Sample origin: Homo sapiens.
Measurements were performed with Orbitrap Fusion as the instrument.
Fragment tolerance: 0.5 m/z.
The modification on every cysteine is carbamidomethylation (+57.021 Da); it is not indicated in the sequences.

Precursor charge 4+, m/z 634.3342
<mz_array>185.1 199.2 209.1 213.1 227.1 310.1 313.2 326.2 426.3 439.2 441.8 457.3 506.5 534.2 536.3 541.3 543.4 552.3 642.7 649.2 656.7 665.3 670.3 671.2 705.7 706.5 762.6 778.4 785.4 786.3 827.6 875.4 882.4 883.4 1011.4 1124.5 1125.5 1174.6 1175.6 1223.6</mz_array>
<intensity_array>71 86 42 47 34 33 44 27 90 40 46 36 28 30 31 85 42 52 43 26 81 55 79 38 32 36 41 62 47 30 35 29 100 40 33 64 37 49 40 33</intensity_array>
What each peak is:
185.1: y1
313.2: y2
426.3: y3
541.3: y4
670.3: y5
785.4: y6
882.4: y7
441.8: y7++
1011.4: y8
506.5: y8++
1124.5: y9
1223.6: y10
227.1: b2
536.3: b5
665.3: b6
778.4: b7
1174.6: b11
656.7: b12++
762.6: b14++
199.2: a2
875.4: b8 or b16++
671.2: y5 isotope
786.3: y6 isotope
883.4: y7 isotope
1125.5: y9 isotope
Suggested sequence: LLTAHELPLDAHVLEPDEDLQR[Label:13C(6)15N(4)], firm
Molecular formula: C105[13C]6H178N26[15N]4O37; Monoisotopic mass: 2533.3052 Da; Precursor neutral mass: 2533.308 Da